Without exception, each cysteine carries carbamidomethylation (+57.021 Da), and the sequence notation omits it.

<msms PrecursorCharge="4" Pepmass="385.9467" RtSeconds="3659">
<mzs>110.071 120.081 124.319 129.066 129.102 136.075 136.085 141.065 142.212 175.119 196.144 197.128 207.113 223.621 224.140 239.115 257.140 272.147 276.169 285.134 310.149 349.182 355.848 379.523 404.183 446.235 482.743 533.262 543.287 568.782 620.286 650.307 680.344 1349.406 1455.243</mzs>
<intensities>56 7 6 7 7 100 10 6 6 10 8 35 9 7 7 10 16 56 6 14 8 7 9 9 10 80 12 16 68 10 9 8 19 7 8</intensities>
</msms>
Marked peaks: 175.119 y1 | 349.182 y3 | 446.235 y4 | 223.621 y4(2+) | 543.287 y5 | 272.147 y5(2+) | 680.344 y6 | 482.743 y8(2+) | 533.262 y9(2+) | 355.848 y9(3+) | 568.782 y10(2+) | 379.523 y10(3+) | 650.307 y11(2+) | 224.140 b2-18 | 239.115 int. TH | 257.140 int. HF-28 | 285.134 int. HF | 310.149 int. ATH | 110.071 Imm-H | 120.081 Imm-F | 136.075 Imm-Y
Candidate sequences:
1) QLYATHFHPPSSR, very strong, 99%
Mods: none | Calculated mass: 1539.7583 Da | Error: -0.4 ppm | Matched intensity: 80% | Precursor neutral mass: 1539.758 Da

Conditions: Species in the dataset: Leishmania tarentolae and Trypanosoma cruzi cruzi. The digestion used trypsin. Tandem mass spectra were obtained on Q Exactive.